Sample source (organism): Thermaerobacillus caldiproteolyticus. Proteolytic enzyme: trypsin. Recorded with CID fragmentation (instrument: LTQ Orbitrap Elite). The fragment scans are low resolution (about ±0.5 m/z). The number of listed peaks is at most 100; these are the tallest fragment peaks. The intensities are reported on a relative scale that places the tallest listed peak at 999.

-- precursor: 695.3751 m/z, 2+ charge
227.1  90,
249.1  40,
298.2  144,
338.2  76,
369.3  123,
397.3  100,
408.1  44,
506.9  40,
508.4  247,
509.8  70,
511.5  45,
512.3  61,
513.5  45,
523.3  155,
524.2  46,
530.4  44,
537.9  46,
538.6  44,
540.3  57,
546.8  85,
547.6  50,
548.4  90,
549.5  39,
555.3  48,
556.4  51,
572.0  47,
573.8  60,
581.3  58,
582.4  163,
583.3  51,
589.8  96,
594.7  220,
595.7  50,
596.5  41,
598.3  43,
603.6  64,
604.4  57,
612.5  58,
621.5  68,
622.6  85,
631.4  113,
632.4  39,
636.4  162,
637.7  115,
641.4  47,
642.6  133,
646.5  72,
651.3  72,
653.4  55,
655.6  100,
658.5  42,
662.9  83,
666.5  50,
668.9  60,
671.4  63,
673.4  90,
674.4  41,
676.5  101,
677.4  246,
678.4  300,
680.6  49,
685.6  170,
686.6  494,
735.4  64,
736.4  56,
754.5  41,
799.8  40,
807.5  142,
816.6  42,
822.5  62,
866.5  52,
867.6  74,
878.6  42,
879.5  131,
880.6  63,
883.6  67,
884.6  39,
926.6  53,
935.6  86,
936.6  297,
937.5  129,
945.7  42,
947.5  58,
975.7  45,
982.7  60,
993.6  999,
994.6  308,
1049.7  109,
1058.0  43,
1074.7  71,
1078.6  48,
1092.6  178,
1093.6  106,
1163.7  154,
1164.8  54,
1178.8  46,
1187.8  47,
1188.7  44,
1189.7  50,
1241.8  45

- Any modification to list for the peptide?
  Yep: carbamidomethylation on C12.

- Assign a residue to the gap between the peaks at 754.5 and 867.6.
  Measured gap 113.1 versus residue mass 113.1: a match to leucine or isoleucine (L/I).

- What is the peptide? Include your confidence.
  LLAVGGGSVIDC(+57.02)TK, 99%

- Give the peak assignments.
  523.3 y4+; 636.4 y5+ +I; 735.4 y6+ +V; 822.5 y7+ +S; 879.5 y8+ +G; 936.6 y9+ +G; 993.6 y10+ +G; 1092.6 y11+ +V; 546.8 y11++; 1163.7 y12+ +A; 582.4 y12++; 227.1 b2+ +LL; 298.2 b3+ +A; 397.3 b4+ +V; 511.5 b6+ +GG; 754.5 b9+ +GSV; 867.6 b10+ +I; 982.7 b11+ +D; 1074.7 y11-H2O+; 369.3 a4+; 686.6 p-H2O++; 524.2 y4+ iso1; 880.6 y8+ iso1; 937.5 y9+ iso1; 994.6 y10+ iso1; 1093.6 y11+ iso1; 1164.8 y12+ iso1

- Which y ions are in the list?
  y4, y5, y6, y7, y8, y9, y10, y11 and y12.

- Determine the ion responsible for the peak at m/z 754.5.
  The peak at m/z 754.5 belongs to b9+, i.e. the first 9 residues (LLAVGGGSV), charge 1+.